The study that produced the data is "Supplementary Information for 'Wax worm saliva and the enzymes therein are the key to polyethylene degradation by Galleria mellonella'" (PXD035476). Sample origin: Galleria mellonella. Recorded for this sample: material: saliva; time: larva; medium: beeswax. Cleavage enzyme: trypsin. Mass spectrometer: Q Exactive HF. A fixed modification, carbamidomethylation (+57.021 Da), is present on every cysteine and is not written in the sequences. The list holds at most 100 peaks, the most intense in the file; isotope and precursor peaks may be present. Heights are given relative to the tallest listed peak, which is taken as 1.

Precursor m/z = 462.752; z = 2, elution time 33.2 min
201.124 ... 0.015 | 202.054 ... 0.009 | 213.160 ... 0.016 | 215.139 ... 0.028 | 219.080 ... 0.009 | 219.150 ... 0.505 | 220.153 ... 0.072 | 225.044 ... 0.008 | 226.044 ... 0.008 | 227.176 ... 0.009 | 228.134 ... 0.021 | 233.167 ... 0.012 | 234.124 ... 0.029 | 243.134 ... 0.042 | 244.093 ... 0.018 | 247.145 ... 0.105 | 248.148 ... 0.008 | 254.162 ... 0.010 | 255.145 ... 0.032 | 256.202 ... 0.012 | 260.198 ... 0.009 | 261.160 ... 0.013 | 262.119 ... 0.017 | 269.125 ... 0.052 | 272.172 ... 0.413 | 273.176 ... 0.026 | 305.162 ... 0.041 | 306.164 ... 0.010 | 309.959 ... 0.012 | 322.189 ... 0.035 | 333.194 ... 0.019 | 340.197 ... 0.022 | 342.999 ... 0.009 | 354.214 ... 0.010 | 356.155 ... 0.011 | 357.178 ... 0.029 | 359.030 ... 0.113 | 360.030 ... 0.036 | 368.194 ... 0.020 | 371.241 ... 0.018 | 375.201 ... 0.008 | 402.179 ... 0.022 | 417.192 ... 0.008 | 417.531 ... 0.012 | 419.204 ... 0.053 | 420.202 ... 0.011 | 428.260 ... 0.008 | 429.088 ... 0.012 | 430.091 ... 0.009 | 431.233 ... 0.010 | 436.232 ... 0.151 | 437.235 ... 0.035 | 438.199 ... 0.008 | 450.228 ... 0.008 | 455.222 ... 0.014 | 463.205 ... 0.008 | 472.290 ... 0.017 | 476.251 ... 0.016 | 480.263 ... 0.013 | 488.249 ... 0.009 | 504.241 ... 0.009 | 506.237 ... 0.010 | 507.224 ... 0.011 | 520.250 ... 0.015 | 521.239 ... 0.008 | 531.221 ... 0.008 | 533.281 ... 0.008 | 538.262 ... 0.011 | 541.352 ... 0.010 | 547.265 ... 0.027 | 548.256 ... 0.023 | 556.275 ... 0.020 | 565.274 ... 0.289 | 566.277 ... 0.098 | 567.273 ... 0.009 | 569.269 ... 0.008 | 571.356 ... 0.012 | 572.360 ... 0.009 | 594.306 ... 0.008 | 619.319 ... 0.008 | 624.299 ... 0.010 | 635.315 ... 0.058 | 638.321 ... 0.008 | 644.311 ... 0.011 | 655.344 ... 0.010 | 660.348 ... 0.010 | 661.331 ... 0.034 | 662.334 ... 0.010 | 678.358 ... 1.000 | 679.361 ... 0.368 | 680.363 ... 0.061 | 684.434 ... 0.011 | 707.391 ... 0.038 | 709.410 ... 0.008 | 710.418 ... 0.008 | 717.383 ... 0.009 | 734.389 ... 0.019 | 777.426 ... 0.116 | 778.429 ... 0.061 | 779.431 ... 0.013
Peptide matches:
* FVIENFR - very strong, 99%
Elemental formula: C44H65N11O11; Calculated mass: 923.4865 Da; Intensity explained: 69%; Bonds covered: 5 of 6; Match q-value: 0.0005; Stretches of unproven order: F6-R7
Matched peaks:
322.189	y2 +FR
436.232	y3 +N
565.274	y4 +E
678.358	y5 +I
777.426	y6 +V
247.145	b2 +FV
305.162	y2-17
419.204	y3-17
547.265	y4-18
660.348	y5-18
661.331	y5-17
219.150	a2
213.160	internal-VI
215.139	internal-IE-28
234.124	internal-NF-28
243.134	internal-IE
244.093	internal-EN
262.119	internal-NF
357.178	internal-IEN
220.153	a2 M+1
248.148	b2 M+1
306.164	y2-17 M+1
437.235	y3 M+1
566.277	y4 M+1
662.334	y5-17 M+1
679.361	y5 M+1
680.363	y5 M+2
778.429	y6 M+1
779.431	y6 M+2
Looks chimeric with: LSSPGNVVFTDPR [z=3] - b2 201.124, y2 272.172, y4 488.249, b6 556.275, y5 635.315, b7 655.344, y6 734.389